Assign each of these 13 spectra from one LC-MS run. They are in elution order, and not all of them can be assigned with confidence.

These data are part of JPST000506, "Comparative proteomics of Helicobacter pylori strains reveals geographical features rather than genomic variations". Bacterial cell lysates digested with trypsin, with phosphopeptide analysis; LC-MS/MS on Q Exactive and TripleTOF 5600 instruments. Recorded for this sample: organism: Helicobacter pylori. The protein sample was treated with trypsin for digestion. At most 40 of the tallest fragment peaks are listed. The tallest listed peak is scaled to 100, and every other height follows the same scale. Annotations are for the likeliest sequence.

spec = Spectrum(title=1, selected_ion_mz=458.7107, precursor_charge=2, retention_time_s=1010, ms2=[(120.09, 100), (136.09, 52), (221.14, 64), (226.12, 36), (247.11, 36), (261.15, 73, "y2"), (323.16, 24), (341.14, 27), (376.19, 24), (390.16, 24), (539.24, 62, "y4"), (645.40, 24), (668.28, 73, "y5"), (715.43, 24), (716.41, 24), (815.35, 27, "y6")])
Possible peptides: {"TFEYN(+0.98)NK": "high, 95%"}
Share of listed intensity explained: 34%

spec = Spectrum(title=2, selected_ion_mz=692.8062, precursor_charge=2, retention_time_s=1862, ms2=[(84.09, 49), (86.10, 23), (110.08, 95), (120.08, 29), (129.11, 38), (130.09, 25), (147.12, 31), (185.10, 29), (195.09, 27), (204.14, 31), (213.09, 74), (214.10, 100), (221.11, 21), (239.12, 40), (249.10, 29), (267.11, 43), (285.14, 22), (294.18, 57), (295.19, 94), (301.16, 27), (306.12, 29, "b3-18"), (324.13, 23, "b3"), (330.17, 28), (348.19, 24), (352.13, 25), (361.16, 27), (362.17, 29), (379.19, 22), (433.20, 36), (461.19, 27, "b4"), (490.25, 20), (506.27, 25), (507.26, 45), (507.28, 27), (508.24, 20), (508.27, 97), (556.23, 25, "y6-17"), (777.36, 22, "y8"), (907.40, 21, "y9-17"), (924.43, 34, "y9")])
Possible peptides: {"HEGHFGFN(-17.03)ASNGK": "very low, 20%", "HEGHFGFNASN(-17.03)GK": "very low, 20%", "other": "low, 60%"}

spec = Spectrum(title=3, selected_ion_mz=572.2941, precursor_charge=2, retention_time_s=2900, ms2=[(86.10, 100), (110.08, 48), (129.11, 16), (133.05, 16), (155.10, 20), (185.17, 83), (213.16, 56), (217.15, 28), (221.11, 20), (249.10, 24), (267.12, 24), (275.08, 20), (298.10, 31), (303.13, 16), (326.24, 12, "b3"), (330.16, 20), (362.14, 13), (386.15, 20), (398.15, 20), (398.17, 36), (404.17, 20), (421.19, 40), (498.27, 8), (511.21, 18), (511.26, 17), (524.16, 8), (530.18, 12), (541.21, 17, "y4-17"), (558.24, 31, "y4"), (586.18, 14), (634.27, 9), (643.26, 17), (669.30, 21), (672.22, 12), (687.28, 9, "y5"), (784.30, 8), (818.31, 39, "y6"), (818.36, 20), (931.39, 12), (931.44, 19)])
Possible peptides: {"IVIMEHC(+57.02)NK": "moderate, 75%", "other": "very low, 25%"}

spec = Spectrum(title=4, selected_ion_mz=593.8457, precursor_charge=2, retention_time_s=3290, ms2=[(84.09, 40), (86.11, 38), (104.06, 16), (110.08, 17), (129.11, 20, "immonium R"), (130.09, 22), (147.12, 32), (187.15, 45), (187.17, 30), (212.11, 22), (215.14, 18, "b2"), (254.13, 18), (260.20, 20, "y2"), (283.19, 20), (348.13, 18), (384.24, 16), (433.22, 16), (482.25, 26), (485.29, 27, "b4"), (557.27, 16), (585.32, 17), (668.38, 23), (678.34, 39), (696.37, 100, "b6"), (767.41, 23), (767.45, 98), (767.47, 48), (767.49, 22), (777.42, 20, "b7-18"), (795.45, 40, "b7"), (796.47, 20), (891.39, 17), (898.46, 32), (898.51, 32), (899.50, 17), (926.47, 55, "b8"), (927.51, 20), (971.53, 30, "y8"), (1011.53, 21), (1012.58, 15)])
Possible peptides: {"TLNRPNVMIK selected as M+1": "high, 90%"}
Share of listed intensity explained: 28%
Protein: Transaldolase (tal, P56108)
Position in protein: 118-127

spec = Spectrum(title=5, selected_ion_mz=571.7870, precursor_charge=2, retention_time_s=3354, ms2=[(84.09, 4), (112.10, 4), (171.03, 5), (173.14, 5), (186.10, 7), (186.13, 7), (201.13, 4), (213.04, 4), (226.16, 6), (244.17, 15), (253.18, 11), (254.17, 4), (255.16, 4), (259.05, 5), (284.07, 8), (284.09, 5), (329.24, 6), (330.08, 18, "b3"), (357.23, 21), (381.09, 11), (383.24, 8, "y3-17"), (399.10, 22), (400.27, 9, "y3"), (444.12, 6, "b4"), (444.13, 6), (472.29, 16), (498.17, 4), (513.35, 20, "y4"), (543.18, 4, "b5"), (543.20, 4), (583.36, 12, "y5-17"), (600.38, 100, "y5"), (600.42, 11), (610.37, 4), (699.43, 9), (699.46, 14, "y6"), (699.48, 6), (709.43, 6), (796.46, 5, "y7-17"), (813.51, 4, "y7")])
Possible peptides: {"C(+39.99)DANVSIRPK": "moderate, 70%", "other": "very low, 30%"}

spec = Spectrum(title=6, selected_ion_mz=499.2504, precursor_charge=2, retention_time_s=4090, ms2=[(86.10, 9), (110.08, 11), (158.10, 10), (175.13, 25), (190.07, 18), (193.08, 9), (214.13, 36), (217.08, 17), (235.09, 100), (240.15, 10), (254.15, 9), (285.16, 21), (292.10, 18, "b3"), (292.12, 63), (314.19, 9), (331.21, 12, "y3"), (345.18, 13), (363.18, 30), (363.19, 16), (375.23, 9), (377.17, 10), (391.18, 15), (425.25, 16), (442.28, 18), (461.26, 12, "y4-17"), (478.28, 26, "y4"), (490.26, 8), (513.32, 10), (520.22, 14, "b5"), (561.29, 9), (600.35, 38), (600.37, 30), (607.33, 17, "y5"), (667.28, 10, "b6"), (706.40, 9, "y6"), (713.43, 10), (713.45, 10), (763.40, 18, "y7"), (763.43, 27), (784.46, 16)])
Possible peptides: {"HN(-17.03)GVEFGVR": "moderate, 70%", "other": "very low, 30%"}

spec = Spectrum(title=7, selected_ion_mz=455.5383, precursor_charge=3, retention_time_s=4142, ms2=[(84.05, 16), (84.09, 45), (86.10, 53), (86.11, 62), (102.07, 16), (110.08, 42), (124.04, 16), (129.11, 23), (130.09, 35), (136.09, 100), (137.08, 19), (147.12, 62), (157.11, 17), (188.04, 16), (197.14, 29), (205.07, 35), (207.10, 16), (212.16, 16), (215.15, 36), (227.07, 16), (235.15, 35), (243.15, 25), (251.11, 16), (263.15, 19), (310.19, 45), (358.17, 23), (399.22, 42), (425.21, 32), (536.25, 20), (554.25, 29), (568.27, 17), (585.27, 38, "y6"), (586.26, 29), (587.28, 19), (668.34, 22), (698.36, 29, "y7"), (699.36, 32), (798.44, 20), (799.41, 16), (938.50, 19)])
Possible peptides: {"MEFC(+57.02)VLFGGASF": "low, 55%", "other": "low, 45%"}

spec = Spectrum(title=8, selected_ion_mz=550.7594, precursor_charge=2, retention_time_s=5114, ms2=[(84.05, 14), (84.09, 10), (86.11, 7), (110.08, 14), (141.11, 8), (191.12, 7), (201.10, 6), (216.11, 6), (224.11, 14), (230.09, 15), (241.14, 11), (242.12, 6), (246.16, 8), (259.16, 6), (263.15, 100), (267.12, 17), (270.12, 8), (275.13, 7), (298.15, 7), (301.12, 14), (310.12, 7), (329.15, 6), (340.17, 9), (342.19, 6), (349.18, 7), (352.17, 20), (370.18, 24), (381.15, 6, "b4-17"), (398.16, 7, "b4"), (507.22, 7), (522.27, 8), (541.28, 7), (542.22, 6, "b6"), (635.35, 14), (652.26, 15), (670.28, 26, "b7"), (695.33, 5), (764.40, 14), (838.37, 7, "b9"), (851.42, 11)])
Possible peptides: {"ANDPGSQPAPF": "high, 85%", "other": "very low, 15%"}
Share of listed intensity explained: 11%
Cleavage: one end was not made by the enzyme

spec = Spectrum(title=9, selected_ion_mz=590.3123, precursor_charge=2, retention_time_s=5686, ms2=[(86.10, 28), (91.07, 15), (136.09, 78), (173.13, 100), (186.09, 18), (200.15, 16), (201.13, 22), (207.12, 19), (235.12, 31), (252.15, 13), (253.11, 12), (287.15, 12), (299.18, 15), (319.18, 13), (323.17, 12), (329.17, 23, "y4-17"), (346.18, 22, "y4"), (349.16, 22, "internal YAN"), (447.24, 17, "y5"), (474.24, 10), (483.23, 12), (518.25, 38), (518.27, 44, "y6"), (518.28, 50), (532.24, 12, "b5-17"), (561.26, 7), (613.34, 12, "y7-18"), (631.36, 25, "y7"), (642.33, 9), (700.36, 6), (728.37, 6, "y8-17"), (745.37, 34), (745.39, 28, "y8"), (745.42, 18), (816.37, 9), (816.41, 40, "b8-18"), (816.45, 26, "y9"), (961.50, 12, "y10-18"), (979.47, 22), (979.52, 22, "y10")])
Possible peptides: {"SLYANIATGGGR": "very high, 99%"}
Share of listed intensity explained: 33%
Protein: Outer membrane protein assembly factor BamA (bamA, O25369)
Position in protein: 502-513
Cleavage: one end was not made by the enzyme

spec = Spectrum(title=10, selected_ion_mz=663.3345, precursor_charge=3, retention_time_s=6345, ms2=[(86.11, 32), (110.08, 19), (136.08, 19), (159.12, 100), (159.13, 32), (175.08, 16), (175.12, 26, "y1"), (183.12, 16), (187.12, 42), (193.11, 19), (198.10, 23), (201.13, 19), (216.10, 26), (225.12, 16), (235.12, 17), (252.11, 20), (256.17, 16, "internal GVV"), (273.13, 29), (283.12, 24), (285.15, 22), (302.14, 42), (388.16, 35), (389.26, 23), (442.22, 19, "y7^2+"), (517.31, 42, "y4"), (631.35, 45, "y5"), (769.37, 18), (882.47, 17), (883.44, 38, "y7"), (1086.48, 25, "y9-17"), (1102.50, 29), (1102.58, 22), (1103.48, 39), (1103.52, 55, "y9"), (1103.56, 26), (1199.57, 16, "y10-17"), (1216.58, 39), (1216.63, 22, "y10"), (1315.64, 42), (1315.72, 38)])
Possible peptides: {"SVDSQGVVIGYN(+0.98)HNQTLR": "low, 60%", "SVDSQGVVIGYNHN(+0.98)QTLR": "very low, 20%", "other": "very low, 20%"}

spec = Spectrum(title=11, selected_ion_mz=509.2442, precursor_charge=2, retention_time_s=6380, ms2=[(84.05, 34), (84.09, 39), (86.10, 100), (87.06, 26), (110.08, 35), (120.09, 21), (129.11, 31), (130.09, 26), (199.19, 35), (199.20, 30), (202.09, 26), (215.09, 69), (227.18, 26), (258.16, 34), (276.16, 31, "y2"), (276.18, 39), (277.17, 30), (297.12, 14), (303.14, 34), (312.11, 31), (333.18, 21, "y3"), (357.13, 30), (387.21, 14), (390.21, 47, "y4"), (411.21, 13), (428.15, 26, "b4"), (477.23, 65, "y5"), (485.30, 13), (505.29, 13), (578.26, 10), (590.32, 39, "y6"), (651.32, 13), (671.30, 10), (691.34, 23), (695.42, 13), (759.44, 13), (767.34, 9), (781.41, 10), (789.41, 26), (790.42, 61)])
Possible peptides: {"C(+57.02)VN(-17.03)ALSGGEK": "low, 40%", "other": "low, 60%"}

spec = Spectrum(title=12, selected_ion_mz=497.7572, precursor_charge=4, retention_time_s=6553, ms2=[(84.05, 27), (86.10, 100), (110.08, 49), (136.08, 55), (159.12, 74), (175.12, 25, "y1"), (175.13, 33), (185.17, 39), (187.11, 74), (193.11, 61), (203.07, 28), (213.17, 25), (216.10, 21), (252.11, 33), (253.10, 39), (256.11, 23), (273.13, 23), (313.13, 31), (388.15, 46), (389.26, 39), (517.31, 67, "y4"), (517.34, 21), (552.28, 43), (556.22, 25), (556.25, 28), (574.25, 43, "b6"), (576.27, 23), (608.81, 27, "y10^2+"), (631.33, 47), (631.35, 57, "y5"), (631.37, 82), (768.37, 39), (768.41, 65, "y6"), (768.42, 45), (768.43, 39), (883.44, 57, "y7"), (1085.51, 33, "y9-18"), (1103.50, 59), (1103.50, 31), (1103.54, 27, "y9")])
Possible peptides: {"SVDSQGVVIGYN(+0.98)HNQTLR": "high, 90%"}
Share of listed intensity explained: 23%
Protein: HugZ family heme oxygenase (RGC63_02925, A0AAW9KCL1)
Position in protein: 37-54

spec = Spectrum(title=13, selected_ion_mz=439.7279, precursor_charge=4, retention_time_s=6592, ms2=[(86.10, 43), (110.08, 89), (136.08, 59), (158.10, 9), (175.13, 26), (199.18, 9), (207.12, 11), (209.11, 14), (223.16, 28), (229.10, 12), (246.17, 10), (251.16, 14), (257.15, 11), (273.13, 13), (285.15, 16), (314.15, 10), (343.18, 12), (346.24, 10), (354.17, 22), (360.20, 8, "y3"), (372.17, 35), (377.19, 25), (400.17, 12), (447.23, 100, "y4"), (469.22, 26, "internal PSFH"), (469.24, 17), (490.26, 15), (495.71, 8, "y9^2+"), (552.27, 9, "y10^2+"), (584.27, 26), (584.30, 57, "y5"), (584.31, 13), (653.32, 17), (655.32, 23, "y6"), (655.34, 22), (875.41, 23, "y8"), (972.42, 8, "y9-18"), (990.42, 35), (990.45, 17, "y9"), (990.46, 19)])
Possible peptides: {"APSFHIIN(+0.98)GYAHSNAR": "moderate, 80%", "APSFHIINGYAHSNAR selected as M+1": "very low, 10%"}
Protein: Elongation factor Ts (tsf, A0AAE7P6B7)
Position in protein: 148-163